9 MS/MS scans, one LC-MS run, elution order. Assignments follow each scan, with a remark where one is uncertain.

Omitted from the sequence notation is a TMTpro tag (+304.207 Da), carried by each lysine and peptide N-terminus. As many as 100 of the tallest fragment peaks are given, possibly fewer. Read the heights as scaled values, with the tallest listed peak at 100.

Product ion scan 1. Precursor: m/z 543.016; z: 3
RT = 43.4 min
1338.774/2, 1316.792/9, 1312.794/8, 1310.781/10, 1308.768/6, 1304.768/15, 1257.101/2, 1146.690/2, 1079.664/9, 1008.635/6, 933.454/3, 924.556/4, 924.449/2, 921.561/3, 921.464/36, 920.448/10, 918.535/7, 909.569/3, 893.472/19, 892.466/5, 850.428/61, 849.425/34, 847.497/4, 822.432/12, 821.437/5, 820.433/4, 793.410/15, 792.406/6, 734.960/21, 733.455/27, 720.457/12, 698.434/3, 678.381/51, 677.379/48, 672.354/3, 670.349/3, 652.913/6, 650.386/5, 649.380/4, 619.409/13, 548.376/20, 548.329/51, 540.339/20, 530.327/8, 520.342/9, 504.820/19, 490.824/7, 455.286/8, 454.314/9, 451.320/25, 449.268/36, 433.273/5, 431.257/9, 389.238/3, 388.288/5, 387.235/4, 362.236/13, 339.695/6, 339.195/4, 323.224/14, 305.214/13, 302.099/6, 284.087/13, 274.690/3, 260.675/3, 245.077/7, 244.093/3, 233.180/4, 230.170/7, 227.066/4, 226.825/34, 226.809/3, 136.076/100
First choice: KEAAAPK
Reliability: 75%
Annotation: 274.69 -> y2²⁺, 305.21 -> tag ion, 451.32 -> y1, 504.82 -> b4²⁺, 540.34 -> b5²⁺, 548.38 -> y2, 619.41 -> y3, 1008.64 -> b4, 1079.66 -> b5

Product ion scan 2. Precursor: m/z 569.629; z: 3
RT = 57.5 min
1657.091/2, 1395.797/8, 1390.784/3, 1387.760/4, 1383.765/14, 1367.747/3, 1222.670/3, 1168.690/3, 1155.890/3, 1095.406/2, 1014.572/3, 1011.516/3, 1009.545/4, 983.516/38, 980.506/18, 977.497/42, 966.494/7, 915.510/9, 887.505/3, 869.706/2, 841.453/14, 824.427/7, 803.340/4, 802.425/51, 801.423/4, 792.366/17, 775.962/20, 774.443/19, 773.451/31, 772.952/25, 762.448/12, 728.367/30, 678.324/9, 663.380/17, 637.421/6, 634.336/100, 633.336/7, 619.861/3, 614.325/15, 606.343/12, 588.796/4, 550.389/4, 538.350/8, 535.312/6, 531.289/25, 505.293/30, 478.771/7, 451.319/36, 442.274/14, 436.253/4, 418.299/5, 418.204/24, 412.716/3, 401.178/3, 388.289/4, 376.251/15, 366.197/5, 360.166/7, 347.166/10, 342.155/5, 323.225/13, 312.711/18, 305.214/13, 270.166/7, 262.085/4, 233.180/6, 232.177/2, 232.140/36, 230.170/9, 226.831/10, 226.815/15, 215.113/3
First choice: AEEPALNM[Oxidation]LADGR
Reliability: 99%
Annotation: 215.11 -> y2-NH3, 232.14 -> y2, 305.21 -> tag ion, 347.17 -> y3, 376.25 -> b1, 401.18 -> y4-NH3, 418.20 -> y4, 505.29 -> b2, 531.29 -> y5, 606.34 -> a3, 614.33 -> y6-CH4SO, 634.34 -> b3, 678.32 -> y6, 728.37 -> y7-CH4SO, 792.37 -> y7, 802.43 -> b5, 841.45 -> y8-CH4SO, 915.51 -> b6, 1009.55 -> y10-CH4SO

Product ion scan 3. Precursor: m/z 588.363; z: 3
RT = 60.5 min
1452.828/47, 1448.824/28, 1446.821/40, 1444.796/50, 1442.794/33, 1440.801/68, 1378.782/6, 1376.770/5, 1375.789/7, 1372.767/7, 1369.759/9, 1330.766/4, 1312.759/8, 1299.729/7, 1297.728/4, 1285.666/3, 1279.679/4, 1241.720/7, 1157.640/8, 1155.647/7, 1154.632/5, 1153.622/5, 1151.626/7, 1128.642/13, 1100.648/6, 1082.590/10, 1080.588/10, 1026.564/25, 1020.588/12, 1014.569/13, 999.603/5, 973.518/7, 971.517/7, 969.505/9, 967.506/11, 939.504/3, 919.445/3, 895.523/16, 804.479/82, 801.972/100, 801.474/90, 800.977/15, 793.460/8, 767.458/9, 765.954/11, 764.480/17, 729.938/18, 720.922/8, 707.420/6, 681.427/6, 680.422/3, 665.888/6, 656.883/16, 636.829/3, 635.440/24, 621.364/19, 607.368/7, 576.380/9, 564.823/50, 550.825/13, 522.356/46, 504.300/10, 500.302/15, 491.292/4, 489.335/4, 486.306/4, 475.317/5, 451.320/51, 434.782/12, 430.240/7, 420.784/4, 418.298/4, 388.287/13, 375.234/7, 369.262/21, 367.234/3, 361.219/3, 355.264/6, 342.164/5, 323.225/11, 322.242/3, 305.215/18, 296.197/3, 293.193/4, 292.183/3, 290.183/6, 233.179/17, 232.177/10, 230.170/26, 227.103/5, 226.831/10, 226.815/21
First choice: KMMEIAK
Reliability: 99%
Annotation: 305.22 -> tag ion, 369.26 -> b1²⁺, 434.78 -> b2²⁺, 451.32 -> y1, 491.29 -> b3-H2O²⁺, 500.30 -> b3²⁺, 522.36 -> y2, 564.82 -> b4²⁺, 621.36 -> b5²⁺, 635.44 -> y3, 656.88 -> b6²⁺, 764.48 -> y4, 895.52 -> y5, 999.60 -> b3, 1026.56 -> y6, 1100.65 -> a4, 1128.64 -> b4, 1241.72 -> b5, 1312.76 -> b6

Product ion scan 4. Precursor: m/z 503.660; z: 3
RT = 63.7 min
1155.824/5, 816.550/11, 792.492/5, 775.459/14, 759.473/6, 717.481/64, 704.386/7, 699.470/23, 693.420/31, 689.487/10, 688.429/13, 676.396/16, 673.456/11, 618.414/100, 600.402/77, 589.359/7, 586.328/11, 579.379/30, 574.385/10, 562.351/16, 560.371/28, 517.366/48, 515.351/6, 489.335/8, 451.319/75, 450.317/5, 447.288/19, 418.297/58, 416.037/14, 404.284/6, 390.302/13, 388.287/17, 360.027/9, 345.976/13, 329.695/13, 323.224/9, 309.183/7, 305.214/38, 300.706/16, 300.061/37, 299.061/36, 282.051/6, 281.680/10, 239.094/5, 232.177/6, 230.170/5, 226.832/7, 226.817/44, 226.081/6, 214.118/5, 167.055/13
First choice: LVTVVNQK
Reliability: 99%
Annotation: 214.12 -> internal VN, 281.68 -> y2-NH3²⁺, 305.21 -> tag ion, 390.30 -> a1, 418.30 -> b1, 451.32 -> y1, 517.37 -> b2, 562.35 -> y2-NH3, 579.38 -> y2, 600.40 -> b3-H2O, 618.41 -> b3, 676.40 -> y3-NH3, 689.49 -> a4, 693.42 -> y3, 699.47 -> b4-H2O, 717.48 -> b4, 775.46 -> y4-NH3, 792.49 -> y4, 816.55 -> b5

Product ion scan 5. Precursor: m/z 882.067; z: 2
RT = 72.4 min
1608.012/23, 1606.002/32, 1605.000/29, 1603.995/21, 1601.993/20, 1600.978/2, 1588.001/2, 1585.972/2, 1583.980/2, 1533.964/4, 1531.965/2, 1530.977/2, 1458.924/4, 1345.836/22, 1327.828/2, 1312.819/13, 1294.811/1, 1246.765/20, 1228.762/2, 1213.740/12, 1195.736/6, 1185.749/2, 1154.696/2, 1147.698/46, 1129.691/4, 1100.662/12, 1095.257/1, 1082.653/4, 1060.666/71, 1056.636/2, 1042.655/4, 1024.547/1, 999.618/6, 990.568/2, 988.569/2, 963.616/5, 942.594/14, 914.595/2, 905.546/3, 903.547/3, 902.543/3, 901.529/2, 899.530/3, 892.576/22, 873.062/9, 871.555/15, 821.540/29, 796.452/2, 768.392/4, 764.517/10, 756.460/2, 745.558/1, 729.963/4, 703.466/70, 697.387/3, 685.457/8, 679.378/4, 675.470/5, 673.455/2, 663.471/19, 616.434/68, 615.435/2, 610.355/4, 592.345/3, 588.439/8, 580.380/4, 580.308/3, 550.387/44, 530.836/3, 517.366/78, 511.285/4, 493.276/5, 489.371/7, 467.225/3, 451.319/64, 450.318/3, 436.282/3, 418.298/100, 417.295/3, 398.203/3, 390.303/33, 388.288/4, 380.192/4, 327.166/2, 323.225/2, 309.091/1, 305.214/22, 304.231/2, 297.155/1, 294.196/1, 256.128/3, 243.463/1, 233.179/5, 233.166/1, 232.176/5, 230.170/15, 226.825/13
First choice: IVVSPAAGTIVK
Reliability: 99%
Annotation: 256.13 -> internal SPA, 297.16 -> internal PAAG, 305.21 -> tag ion, 327.17 -> internal SPAA, 390.30 -> a1, 398.20 -> internal PAAGT, 418.30 -> b1, 451.32 -> y1, 489.37 -> a2, 511.29 -> internal PAAGTI, 517.37 -> b2, 530.84 -> y8²⁺, 550.39 -> y2, 588.44 -> a3, 616.43 -> b3, 663.47 -> y3, 675.47 -> a4, 685.46 -> b4-H2O, 703.47 -> b4, 764.52 -> y4, 821.54 -> y5, 871.56 -> b6, 873.06 -> prec-H2O²⁺, 892.58 -> y6, 914.60 -> a7, 942.59 -> b7, 963.62 -> y7, 999.62 -> b8, 1042.66 -> y8-H2O, 1060.67 -> y8, 1082.65 -> b9-H2O, 1100.66 -> b9, 1129.69 -> y9-H2O, 1147.70 -> y9, 1185.75 -> a10, 1195.74 -> b10-H2O, 1213.74 -> b10, 1228.76 -> y10-H2O, 1246.77 -> y10, 1294.81 -> b11-H2O, 1312.82 -> b11, 1327.83 -> y11-H2O, 1345.84 -> y11

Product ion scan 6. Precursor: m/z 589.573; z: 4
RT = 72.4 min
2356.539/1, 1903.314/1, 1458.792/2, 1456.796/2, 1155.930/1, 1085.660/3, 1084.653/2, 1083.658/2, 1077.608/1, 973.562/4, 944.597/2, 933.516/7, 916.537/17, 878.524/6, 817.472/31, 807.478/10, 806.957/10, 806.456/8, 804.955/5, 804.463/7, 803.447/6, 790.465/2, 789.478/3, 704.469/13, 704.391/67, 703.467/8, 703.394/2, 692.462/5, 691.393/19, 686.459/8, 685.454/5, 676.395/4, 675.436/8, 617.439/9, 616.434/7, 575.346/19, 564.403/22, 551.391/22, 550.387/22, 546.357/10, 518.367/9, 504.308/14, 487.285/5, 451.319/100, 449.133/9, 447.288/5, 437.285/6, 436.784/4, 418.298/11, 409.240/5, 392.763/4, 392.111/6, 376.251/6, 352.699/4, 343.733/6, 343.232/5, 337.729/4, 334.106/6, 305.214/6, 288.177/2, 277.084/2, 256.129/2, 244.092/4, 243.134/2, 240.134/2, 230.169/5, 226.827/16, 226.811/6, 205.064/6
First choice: AAGAELVGM[Oxidation]EDLADQIK
Reliability: 99%
Annotation: 205.06 -> internal GM[Oxidation], 243.13 -> internal EL, 244.09 -> internal DQ, 277.08 -> internal M[Oxidation]E, 305.21 -> tag ion, 334.11 -> internal GM[Oxidation]E, 376.25 -> b1, 392.11 -> internal M[Oxidation]ED, 447.29 -> b2, 449.13 -> internal GM[Oxidation]ED, 451.32 -> y1, 504.31 -> b3, 564.40 -> y2, 575.35 -> b4, 675.44 -> y3-NH3, 676.40 -> a5, 692.46 -> y3, 704.39 -> b5, 789.48 -> y4-H2O, 790.47 -> y4-NH3, 817.47 -> b6, 878.52 -> y5, 916.54 -> b7, 973.56 -> b8

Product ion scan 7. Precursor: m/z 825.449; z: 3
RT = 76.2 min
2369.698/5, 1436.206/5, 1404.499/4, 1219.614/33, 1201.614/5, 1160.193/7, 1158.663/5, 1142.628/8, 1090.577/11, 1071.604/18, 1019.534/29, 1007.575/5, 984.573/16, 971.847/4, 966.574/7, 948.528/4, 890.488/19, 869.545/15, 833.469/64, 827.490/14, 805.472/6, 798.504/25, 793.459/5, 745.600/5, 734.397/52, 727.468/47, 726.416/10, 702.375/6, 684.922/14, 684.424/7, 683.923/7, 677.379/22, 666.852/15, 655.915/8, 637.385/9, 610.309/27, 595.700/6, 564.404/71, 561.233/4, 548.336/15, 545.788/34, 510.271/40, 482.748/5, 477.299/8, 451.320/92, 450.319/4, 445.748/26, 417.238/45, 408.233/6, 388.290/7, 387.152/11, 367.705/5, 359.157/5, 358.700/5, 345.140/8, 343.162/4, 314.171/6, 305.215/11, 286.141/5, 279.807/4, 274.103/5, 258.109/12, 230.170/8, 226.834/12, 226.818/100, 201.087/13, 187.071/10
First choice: TAAEGVGEAELASDAAYLK
Reliability: 99%
Annotation: 187.07 -> internal EG, 201.09 -> internal AE, 258.11 -> internal AEG, 274.10 -> internal ASD, 286.14 -> internal EGV, 305.22 -> tag ion, 314.17 -> internal AEL, 343.16 -> internal EGVG, 345.14 -> internal ASDA, 387.15 -> internal GEAE, 451.32 -> y1, 477.30 -> b2, 548.34 -> b3, 564.40 -> y2, 677.38 -> b4, 727.47 -> y3, 734.40 -> b5, 798.50 -> y4, 805.47 -> a6, 833.47 -> b6, 869.55 -> y5, 890.49 -> b7, 984.57 -> y6, 1019.53 -> b8, 1071.60 -> y7, 1090.58 -> b9, 1142.63 -> y8, 1219.61 -> b10

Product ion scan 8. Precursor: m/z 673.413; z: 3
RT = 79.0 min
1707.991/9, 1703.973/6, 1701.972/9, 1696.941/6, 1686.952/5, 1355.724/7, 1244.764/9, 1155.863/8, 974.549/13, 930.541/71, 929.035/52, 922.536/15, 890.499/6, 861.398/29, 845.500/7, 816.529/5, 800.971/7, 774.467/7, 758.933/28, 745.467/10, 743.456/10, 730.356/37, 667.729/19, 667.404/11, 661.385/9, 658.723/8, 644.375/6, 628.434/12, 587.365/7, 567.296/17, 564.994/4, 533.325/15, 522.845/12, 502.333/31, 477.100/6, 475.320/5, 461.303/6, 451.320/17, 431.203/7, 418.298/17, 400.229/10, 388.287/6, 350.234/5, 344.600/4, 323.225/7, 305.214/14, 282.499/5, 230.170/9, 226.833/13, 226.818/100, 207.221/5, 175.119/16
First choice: LDQLAEIVKPQR
Reliability: 99%
Annotation: 175.12 -> y1, 305.21 -> tag ion, 400.23 -> y3, 418.30 -> b1, 522.85 -> y6²⁺, 533.33 -> b2, 587.37 -> y7²⁺, 661.39 -> b3, 667.40 -> prec-H2O³⁺, 743.46 -> y10²⁺, 774.47 -> b4, 800.97 -> y11²⁺, 845.50 -> b5, 974.55 -> b6, 1244.76 -> y8

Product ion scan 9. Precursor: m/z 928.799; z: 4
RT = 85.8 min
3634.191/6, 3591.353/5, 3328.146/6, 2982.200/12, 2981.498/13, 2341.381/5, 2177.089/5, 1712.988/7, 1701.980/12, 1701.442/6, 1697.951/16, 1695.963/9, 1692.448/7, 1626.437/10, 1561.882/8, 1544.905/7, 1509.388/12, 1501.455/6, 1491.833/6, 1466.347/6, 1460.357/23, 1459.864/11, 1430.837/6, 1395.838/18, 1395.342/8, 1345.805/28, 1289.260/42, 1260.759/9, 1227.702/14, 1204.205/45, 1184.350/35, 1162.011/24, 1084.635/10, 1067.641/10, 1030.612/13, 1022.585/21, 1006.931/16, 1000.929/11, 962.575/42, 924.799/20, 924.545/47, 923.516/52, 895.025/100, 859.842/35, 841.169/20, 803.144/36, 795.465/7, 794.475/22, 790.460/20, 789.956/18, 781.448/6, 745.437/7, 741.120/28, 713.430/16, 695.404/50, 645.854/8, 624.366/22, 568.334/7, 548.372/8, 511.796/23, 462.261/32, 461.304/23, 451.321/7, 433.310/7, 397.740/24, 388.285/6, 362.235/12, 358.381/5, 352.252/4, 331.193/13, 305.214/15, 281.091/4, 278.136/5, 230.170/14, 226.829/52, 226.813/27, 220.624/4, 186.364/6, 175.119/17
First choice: GVYAVEVLGLGEKPLPGVANIGTRPTVAGIR
Reliability: 99%
Annotation: 175.12 -> y1, 305.21 -> tag ion, 362.24 -> b1, 433.31 -> a2, 461.30 -> b2, 624.37 -> b3, 695.40 -> b4, 713.43 -> y7, 741.12 -> y19³⁺, 781.45 -> y16-NH3²⁺, 789.96 -> y16²⁺, 790.46 -> y16²⁺ 13C, 794.48 -> b5, 803.14 -> y21³⁺, 859.84 -> y23³⁺, 895.03 -> y18²⁺, 923.52 -> b6, 924.55 -> prec-NH3⁴⁺, 924.80 -> prec-NH3⁴⁺ 13C, 962.58 -> b13²⁺, 1022.59 -> b7, 1067.64 -> b15²⁺, 1084.64 -> y29³⁺, 1204.21 -> y21²⁺, 1260.76 -> y22²⁺, 1289.26 -> y23²⁺, 1345.81 -> y24²⁺, 1395.34 -> y25²⁺, 1395.84 -> y25²⁺ 13C, 1459.86 -> y26²⁺, 1460.36 -> y26²⁺ 13C, 1491.83 -> b12, 1509.39 -> y27²⁺, 1544.91 -> y28²⁺, 1561.88 -> y16-NH3, 1626.44 -> y29²⁺, 1712.99 -> b29²⁺

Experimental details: The digesting enzyme was trypsin. The mass spectrometer was Orbitrap Fusion Lumos.